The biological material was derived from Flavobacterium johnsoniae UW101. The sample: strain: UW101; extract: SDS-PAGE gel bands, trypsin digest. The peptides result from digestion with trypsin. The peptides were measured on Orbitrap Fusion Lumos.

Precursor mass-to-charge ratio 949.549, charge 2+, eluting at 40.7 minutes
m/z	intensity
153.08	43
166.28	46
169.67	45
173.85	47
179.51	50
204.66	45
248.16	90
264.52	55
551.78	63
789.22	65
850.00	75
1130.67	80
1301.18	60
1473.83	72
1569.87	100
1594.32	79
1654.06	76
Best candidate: SIKPINDIIQTSNIITK (tentative)
Precursor neutral mass: 1897.083 Da
Matched peaks:
1569.87	y14
248.16	y2
1130.67	y10